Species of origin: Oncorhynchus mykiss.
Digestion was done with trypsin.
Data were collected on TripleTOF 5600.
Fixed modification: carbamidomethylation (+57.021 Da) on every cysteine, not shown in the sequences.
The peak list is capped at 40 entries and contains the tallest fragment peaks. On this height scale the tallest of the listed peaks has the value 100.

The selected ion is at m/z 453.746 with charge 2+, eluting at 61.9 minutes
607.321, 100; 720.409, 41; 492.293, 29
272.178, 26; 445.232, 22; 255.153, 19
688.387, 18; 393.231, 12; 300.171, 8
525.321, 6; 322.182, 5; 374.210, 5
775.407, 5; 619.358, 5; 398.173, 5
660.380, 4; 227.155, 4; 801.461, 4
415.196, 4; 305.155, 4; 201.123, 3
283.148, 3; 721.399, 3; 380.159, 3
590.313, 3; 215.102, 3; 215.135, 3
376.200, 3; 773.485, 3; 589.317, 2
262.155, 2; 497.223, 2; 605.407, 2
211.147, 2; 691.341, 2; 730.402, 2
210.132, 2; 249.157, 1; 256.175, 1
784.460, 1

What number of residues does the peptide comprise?
The peptide is 7 residues long.

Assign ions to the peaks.
215.102 = internal DV | 272.178 = a2 | 300.171 = b2 | 322.182 = y2 | 376.200 = y3-NH3 | 393.231 = y3 | 415.196 = b3 | 445.232 = p-NH3^2 | 492.293 = y4 | 589.317 = y5-H2O | 607.321 = y5 | 720.409 = y6

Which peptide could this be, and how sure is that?
WLDVAFR
Estimated confidence: 99%

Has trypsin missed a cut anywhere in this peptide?
None were missed.

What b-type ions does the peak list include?
b2 and b3.